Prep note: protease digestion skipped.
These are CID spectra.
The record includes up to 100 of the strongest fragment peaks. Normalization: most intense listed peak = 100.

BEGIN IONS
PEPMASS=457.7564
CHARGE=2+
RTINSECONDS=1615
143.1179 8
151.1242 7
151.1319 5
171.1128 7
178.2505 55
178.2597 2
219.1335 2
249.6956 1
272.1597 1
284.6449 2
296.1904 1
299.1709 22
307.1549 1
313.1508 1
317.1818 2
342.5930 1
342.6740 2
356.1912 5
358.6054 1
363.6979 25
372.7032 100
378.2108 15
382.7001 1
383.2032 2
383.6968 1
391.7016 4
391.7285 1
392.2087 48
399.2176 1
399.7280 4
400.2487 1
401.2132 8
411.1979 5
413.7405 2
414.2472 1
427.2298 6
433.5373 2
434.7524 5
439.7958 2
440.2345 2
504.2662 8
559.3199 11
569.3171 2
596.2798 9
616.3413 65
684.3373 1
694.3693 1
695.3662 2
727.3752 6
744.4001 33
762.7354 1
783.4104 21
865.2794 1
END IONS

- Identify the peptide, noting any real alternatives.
  AVQGGRDVL - confident, 99%

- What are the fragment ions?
  559.32 (y5) | 616.34 (y6) | 744.40 (y7) | 372.70 (y7++) | 171.11 (b2) | 299.17 (b3) | 356.19 (b4) | 569.32 (b6) | 684.34 (b7) | 342.67 (b7++) | 783.41 (b8) | 392.21 (b8++) | 727.38 (y7-NH3) | 363.70 (y7-H2O++) | 383.20 (b8-H2O++) | 383.70 (b8-NH3++) | 143.12 (a2)

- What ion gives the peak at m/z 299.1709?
  The ion b3 gives the peak at m/z 299.1709; it corresponds to the first 3 residues (AVQ), charge 1+.

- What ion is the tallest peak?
  The signal at m/z 372.7032 corresponds to y7++, namely the last 7 residues (QGGRDVL), charge 2+.

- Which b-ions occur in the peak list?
  b2, b3, b4, b6, b7 and b8.

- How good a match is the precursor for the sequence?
  Referenced to the computed m/z of 457.7563, the error is +0.1 ppm.